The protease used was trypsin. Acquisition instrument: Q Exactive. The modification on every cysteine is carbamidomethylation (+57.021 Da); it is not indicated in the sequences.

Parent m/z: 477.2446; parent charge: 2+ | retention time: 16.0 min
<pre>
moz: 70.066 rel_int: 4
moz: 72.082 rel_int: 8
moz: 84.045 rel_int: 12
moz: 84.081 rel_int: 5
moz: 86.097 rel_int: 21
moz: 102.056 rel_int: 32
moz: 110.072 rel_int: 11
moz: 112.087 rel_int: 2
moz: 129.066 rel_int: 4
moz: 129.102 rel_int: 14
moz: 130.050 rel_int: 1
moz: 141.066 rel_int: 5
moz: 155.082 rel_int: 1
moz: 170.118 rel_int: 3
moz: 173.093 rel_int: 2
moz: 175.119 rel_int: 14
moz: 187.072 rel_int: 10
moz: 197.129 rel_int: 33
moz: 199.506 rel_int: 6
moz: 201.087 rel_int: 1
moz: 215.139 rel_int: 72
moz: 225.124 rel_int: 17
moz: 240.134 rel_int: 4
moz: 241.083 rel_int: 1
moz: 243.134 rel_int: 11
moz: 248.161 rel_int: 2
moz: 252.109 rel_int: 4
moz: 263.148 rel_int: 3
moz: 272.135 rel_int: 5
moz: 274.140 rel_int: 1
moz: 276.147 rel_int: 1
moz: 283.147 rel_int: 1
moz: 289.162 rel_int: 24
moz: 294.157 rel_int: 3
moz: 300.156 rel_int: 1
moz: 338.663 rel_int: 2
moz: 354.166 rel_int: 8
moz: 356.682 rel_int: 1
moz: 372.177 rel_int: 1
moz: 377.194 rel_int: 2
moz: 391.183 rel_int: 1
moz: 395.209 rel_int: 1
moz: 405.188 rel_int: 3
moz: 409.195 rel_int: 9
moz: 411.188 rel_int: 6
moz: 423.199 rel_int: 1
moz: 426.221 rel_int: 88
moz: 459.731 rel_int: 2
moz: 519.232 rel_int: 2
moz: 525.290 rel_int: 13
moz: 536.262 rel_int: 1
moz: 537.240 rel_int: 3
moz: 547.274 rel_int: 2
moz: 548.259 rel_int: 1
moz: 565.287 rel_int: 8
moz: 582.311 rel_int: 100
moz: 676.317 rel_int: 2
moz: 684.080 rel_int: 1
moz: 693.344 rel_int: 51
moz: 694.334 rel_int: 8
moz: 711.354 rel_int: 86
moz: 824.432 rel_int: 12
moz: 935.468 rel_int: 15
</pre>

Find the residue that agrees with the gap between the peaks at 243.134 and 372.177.
For a gap of 129.043, the match is glutamate (E), with residue mass 129.043.

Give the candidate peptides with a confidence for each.
1) ELEGVHNR: confident

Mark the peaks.
175.119 -> y(1) | 289.162 -> y(2) | 426.221 -> y(3) | 525.290 -> y(4) | 263.148 -> y(4)++ | 582.311 -> y(5) | 711.354 -> y(6) | 824.432 -> y(7) | 243.134 -> b(2) | 372.177 -> b(3) | 272.135 -> y(2)-NH3 | 409.195 -> y(3)-NH3 | 565.287 -> y(5)-NH3 | 283.147 -> y(5)-NH3++ | 693.344 -> y(6)-H2O | 694.334 -> y(6)-NH3 | 225.124 -> b(2)-H2O | 354.166 -> b(3)-H2O | 411.188 -> b(4)-H2O | 102.056 -> a(1) | 215.139 -> a(2) | 187.072 -> internal-EG | 252.109 -> internal-HN | 294.157 -> internal-GVH | 300.156 -> internal-LEG | 423.199 -> internal-EGVH | 72.082 -> imm. V | 84.045 -> imm. E-H2O | 86.097 -> imm. L/I | 110.072 -> imm. H | 112.087 -> imm. R-NH3

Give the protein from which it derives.
Glycine--tRNA ligase (glyQS, A0A0B7GZ58, Treponema phagedenis), residues 269 to 276; the same sequence is also encoded elsewhere (other genes: 2).

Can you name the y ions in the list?
y1, y2, y3, y4, y5, y6 and y7.

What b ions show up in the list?
b2 and b3.

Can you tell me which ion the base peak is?
The ion at m/z 582.311 is y(5), corresponding to the last 5 residues (GVHNR), charge 1+.